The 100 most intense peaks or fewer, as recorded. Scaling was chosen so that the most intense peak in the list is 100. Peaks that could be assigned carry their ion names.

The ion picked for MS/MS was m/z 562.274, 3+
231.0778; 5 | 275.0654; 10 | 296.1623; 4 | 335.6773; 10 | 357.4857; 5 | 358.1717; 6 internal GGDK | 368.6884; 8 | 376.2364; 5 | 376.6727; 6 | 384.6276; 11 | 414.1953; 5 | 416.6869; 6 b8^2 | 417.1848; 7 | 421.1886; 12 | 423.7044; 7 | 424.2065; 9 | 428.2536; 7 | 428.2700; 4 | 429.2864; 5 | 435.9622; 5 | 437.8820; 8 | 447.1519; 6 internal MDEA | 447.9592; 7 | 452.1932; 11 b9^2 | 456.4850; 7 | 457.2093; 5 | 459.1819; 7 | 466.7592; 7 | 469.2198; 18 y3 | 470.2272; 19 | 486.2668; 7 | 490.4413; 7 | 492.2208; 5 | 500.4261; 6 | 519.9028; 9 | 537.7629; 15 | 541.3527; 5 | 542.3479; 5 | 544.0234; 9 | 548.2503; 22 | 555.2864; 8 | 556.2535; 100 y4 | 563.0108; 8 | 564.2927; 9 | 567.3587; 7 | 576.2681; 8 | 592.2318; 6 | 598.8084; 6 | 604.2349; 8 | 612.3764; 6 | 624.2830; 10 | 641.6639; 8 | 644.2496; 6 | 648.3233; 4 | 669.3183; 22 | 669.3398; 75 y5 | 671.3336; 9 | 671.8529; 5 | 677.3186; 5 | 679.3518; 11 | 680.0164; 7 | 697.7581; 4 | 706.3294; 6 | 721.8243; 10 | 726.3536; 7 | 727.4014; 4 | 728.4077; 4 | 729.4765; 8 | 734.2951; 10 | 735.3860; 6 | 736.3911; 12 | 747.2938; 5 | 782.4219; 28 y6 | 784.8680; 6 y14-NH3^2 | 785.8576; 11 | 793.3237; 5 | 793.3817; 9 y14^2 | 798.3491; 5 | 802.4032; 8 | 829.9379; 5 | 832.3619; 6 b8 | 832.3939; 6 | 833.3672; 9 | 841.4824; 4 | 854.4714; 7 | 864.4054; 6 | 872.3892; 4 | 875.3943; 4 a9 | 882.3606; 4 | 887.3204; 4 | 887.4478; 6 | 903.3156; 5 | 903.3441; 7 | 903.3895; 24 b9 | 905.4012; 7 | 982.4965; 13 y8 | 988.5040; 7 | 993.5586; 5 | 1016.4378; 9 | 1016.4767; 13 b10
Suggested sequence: VGGDKMDEAIISYMR [99%]
Modified residues: none
Formula: C71H117N19O24S2
Calculated mass: 1683.7960 Da
Matched intensity: 34%
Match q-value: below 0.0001
From protein: Cell shape-determining protein MreB (mreB, A0A0H3C7V4)
Species: Caulobacter vibrioides
Observed mass: 1683.800 Da

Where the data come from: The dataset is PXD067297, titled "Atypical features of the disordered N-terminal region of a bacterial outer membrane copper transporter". Sampled organism(s): Caulobacter vibrioides NA1000. Conditions of this sample: strain: NA1000; medium: PYE. Proteins were proteolysed with trypsin. Mass spectrometer: timsTOF Pro.